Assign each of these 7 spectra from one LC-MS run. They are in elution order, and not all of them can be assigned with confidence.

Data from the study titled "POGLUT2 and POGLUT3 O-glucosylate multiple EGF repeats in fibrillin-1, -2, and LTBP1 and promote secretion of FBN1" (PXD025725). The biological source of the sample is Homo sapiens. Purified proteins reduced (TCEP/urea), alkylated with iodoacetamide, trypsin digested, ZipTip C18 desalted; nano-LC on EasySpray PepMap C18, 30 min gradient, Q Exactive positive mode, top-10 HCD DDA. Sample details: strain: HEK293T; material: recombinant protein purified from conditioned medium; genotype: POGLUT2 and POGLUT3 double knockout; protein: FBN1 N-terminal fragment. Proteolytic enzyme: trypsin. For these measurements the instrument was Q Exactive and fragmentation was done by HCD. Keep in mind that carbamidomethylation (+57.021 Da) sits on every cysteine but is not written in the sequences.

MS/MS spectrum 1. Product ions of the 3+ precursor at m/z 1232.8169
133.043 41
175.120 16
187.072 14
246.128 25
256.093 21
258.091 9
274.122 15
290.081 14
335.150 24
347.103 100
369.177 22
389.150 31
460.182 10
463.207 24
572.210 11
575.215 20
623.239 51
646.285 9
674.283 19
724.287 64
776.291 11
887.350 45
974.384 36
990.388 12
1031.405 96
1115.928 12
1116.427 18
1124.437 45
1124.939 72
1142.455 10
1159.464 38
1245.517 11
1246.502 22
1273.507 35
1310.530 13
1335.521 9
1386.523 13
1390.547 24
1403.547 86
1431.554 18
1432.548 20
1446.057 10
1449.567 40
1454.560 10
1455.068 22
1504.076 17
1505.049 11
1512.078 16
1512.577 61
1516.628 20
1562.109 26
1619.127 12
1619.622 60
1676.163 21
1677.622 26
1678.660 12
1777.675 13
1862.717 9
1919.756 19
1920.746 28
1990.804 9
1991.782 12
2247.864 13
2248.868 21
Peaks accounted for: none made
Candidate sequences: not identified
Precursor neutral mass: 3695.429 Da

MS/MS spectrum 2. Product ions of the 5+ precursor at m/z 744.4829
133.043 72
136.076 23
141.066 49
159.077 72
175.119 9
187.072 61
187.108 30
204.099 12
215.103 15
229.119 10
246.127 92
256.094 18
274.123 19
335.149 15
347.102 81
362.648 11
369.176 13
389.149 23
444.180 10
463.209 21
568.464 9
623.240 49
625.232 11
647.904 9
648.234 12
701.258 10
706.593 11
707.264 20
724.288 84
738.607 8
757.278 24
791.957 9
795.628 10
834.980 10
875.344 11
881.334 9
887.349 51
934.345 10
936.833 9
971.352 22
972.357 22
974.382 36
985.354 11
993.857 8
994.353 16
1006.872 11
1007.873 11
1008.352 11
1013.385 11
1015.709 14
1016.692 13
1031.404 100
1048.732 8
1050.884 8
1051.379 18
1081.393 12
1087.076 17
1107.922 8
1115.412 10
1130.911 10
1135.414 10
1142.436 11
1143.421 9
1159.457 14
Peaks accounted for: 175.119: y1 +R; 335.149: y2 +C; 463.209: y3 +Q; 623.240: y4 +C; 724.288: y5 +T; 362.648: y5++; 887.349: y6 +Y; 444.180: y6++; 974.382: y7 +S; 1031.404: y8 +G; 1159.457: y9 +Q; 971.352: y16++; 1006.872: y17++ +A; 1135.414: y19++ +PC; 934.345: y23+++; 1015.709: y25+++ +DE; 1048.732: y26+++ +V; 1087.076: y27+++ +D; 187.072: b2 +GE; 347.102: b3 +C; 707.264: y5-NH3; 1142.436: y9-NH3; 159.077: a2; 187.108: int DV-CO; 215.103: int DV; 229.119: int ID; 246.127: int CI-CO; 274.123: int CI; 389.149: int CID; 133.043: C(cam) immonium; 136.076: Y immonium
Candidate sequences:
  GECIDVDECEKNPCAGGECINNQGSYTCQCR plus a calcium ion in place of two protons (+37.947 Da), site not determined	90%
Precursor neutral mass: 3717.378 Da

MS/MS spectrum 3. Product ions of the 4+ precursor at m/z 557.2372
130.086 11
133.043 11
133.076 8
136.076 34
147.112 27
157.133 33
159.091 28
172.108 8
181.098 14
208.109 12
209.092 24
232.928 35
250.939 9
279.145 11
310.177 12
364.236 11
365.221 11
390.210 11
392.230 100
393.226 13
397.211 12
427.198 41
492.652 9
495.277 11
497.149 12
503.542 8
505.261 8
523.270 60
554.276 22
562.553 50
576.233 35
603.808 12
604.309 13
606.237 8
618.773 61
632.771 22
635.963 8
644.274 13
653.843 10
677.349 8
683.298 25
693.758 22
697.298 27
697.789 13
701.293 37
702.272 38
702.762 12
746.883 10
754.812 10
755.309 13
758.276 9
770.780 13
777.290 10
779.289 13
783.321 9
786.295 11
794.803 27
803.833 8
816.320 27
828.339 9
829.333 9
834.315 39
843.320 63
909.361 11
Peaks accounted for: 147.112: y1 +K; 310.177: y2 +Y; 397.211: y3 +S; 644.274: y5 +SC; 701.293: y6 +G; 816.320: y7 +D; 702.272: y12++; 794.803: y14++ +GQ; 843.320: y15++ +P; 130.086: y1-NH3; 693.758: y12-NH3++; 786.295: y14-NH3++; 834.315: y15-H2O++; 208.109: b2-H2O; 209.092: b2-NH3; 279.145: b3-H2O; 392.230: b4-H2O; 523.270: b5-H2O; 677.349: b7-H2O; 133.043: C(cam) immonium; 136.076: Y immonium
Candidate sequences:
  QPAIMPGQSYGLEDGSCSYK + a calcium ion in place of two protons (+37.947 Da) (site open)	40%
Precursor neutral mass: 2224.920 Da

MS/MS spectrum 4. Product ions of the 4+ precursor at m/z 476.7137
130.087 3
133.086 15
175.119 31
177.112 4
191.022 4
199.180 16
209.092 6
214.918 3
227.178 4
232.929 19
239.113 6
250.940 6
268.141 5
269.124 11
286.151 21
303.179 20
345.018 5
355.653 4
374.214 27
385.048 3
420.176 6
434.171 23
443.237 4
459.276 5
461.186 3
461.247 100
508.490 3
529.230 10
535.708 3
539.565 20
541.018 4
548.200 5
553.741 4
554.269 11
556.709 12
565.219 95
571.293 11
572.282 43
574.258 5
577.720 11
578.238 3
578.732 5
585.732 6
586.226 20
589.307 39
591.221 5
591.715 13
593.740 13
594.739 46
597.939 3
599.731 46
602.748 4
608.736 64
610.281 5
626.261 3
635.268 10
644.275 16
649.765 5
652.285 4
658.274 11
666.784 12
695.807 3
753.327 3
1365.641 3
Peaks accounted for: 175.119: y1 +R; 303.179: y2 +Q; 374.214: y3 +A; 461.247: y4 +S; 589.307: y5 +Q; 602.748: y10++; 652.285: y11++ +V; 753.327: y13++ +AM; 286.151: y2-NH3; 443.237: y4-H2O; 571.293: y5-H2O; 572.282: y5-NH3; 593.740: y10-H2O++
Candidate sequences:
  NGVQAMVEFDSVQSAQR with a calcium ion in place of two protons (+37.947 Da) (unlocalised)	90%
Precursor neutral mass: 1902.826 Da

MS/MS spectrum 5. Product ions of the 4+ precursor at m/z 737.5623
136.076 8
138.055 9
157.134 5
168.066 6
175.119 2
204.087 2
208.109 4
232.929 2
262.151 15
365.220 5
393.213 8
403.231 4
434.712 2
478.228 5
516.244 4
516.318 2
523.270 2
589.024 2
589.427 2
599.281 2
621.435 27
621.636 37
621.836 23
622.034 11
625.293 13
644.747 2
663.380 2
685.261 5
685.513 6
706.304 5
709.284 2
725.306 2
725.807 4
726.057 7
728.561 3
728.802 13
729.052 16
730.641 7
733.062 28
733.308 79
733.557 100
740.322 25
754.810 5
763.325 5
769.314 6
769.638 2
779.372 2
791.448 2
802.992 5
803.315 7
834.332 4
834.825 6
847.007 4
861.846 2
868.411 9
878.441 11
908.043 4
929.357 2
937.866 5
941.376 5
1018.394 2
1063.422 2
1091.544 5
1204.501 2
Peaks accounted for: 175.119: y1 +R; 262.151: y2 +S; 478.228: y4 +SE; 625.293: y5 +F; 740.322: y6 +D; 868.411: y7 +K; 434.712: y7++; 516.244: y8++ +Y; 769.314: y13++; 937.866: y16++ +GLE[+37.9469]; 802.992: y21+++; 908.043: y24+++ +AIM; 929.357: y16-NH3++; 208.109: b2-H2O; 393.213: b4-NH3; 523.270: b5-H2O; 733.062: precursor-H2O++++; 733.308: precursor-NH3++++; 136.076: Y immonium; 733.557: precursor-NH3++++ M+1
Candidate sequences:
  QPAIMPGQSYGLEDGSCSYKDFSESR, carrying a calcium ion in place of two protons (+37.947 Da) at an undetermined site	40%
Precursor neutral mass: 2946.220 Da

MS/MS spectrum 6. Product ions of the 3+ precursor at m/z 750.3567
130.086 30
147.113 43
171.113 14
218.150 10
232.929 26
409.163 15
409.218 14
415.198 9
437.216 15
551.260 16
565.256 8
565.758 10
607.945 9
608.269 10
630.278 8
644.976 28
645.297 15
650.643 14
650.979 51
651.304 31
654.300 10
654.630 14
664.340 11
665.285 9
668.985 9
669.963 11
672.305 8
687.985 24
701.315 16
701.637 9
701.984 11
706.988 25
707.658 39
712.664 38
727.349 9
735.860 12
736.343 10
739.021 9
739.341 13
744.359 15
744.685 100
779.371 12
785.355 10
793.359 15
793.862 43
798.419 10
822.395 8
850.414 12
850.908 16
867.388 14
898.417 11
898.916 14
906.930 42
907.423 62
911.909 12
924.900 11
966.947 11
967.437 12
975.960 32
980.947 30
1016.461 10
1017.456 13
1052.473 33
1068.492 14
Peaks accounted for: 147.113: y1 +K; 218.150: y2 +A; 735.860: y13++; 793.359: y14++ +D; 906.930: y16++ +NI; 650.643: y17+++ +H; 1068.492: y19++ +GE; 712.664: y19+++; 171.113: b2 +LG; 437.216: b4 +EH; 551.260: b5 +N; 664.340: b6 +I; 779.371: b7 +D; 608.269: b11++; 665.285: b12++ +N; 867.388: b15++ +EQF; 980.947: b17++ +IN; 1016.461: b18++ +A; 130.086: y1-NH3; 727.349: y13-NH3++; 898.417: y16-NH3++; 966.947: y17-NH3++; 409.218: a4; 744.359: precursor-H2O+++; 744.685: precursor-NH3+++; 898.916: y16-NH3++ M+1
Candidate sequences:
  LGEHNIDVLEGNEQFINAAK + a calcium ion in place of two protons (+37.947 Da) (site open)	90%
Precursor neutral mass: 2248.048 Da

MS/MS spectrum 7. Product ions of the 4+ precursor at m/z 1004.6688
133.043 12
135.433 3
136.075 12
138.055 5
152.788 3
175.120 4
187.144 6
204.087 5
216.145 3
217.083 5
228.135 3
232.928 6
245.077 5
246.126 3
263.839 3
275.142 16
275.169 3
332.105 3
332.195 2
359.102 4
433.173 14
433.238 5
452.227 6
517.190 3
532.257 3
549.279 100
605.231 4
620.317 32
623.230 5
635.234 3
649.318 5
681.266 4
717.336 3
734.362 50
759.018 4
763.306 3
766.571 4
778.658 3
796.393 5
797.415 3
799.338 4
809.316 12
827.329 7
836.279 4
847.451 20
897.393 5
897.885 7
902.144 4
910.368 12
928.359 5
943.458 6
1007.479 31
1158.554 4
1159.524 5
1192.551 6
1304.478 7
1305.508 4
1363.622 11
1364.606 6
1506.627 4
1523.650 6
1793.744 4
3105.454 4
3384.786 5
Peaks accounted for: 175.120: y1 +R; 452.227: y4 +GGY; 549.279: y5 +P; 275.142: y5++; 620.317: y6 +A; 734.362: y7 +N; 847.451: y8 +L; 1007.479: y9 +C; 1192.551: y11 +GQ; 1363.622: y13 +GN; 1523.650: y14 +C; 623.230: b6; 827.329: b8 +GF; 928.359: b9 +T; 1304.478: b12 +CTD; 532.257: y5-NH3; 717.336: y7-NH3; 1506.627: y14-NH3; 433.173: b4-H2O; 605.231: b6-H2O; 809.316: b8-H2O; 910.368: b9-H2O; 217.083: int TD; 228.135: int NL; 245.077: int DE; 332.105: int CGN; 133.043: C(cam) immonium; 136.075: Y immonium
Candidate sequences:
  EGYTGDGFTCTDLDECSENLNLCGNGQCLNAPGGYR isolated at M+1	85%
Formula: C162H244N48O64S4 | Matched intensity: 73% | Precursor neutral mass: 4014.646 Da (M+1 peak)